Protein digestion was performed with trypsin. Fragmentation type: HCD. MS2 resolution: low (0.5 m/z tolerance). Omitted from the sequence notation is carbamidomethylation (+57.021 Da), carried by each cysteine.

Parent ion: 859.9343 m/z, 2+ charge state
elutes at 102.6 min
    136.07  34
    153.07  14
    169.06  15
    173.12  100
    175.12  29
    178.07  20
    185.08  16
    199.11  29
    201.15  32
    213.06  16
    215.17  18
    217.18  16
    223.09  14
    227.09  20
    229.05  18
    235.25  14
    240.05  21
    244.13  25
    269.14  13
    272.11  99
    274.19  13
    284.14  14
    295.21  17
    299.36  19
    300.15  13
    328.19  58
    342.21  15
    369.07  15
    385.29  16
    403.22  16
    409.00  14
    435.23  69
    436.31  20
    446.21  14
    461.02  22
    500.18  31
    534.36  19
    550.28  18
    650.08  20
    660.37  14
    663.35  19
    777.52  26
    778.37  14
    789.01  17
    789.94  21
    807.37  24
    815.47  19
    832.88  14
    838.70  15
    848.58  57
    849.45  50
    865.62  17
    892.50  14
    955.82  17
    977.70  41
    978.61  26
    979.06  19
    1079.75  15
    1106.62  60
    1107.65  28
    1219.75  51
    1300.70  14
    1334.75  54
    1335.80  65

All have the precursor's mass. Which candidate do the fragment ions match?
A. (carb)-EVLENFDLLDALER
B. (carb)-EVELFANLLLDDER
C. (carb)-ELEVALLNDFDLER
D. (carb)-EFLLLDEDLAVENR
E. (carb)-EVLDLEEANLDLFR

(carb)-EVLDLEEANLDLFR, labeled E. Totals of matched b and y ions: 5 for A, 5 for B, 2 for C, 3 for D and 14 for E.

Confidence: high
Peak assignments: 173.12 b1, 175.12 y1, 244.13 a2, 272.11 b2, 385.29 b3, 435.23 y3, 436.31 y3+i, 500.18 b4, 550.28 y4, 663.35 y5, 777.52 y6, 778.37 y6+i, 848.58 y7, 977.70 y8, 978.61 y8+i, 1106.62 y9, 1107.65 y9+i, 1219.75 y10, 1334.75 y11